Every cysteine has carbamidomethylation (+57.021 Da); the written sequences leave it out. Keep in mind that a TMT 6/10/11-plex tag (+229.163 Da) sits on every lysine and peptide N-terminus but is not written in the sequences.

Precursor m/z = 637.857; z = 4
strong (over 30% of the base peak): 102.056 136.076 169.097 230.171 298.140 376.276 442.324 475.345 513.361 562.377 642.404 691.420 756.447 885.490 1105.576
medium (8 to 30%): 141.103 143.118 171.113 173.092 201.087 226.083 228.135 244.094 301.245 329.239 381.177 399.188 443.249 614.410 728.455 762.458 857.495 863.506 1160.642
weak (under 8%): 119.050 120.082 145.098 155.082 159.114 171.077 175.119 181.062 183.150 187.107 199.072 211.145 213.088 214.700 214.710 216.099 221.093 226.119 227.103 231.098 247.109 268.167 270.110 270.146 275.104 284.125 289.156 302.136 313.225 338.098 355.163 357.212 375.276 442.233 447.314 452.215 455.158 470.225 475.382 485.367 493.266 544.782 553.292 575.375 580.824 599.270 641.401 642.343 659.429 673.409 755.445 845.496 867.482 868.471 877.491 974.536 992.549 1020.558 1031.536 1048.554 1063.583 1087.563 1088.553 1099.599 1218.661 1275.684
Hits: {"VLAENEYGIGLPAETAESVK": 0.99}
Calculated mass: 2547.3838 Da | Species: Mus musculus | Measured neutral mass: 2547.399 Da | Residues whose order the peaks leave open: none
Peak labels:
376.28,y(1)
475.35,y(2)
562.38,y(3)
691.42,y(4)
762.46,y(5)
863.51,y(6)
992.55,y(7)
1063.58,y(8)
1160.64,y(9)
580.82,y(9)^2
329.24,b(1)
442.32,b(2)
513.36,b(3)
642.40,b(4)
756.45,b(5)
885.49,b(6)
1048.55,b(7)
1105.58,b(8)
1218.66,b(9)
1275.68,b(10)
673.41,y(4)-H2O
845.50,y(6)-H2O
974.54,y(7)-H2O
867.48,b(6)-H2O
868.47,b(6)-NH3
1031.54,b(7)-NH3
1087.56,b(8)-H2O
1088.55,b(8)-NH3
301.25,a(1)
485.37,a(3)
614.41,a(4)
728.46,a(5)
857.50,a(6)
1020.56,a(7)
141.10,int. PA-CO
143.12,int. GI-CO
145.10,int. TA-CO
155.08,int. TA-H2O
159.11,int. SV-CO
169.10,int. PA
171.11,int. GI
173.09,int. TA
183.15,int. LP-CO
187.11,int. SV
201.09,int. AE
211.15,int. LP
213.09,int. ET-H2O
216.10,int. EN-CO
221.09,int. YG
226.08,int. EN-H2O
228.14,int. GIG
231.10,int. ET
244.09,int. EN
268.17,int. GLP
284.13,int. AET-H2O
298.14,int. PAE
302.14,int. AET
399.19,int. PAET
470.23,int. PAETA
599.27,int. PAETAE
102.06,E immonium
136.08,Y immonium
230.17,tag ion

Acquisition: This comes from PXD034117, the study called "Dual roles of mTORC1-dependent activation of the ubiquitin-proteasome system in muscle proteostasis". The sample was taken from Mus musculus. Sample conditions: material: skeletal muscle. Protein cleavage by trypsin. Recorded on Q Exactive HF.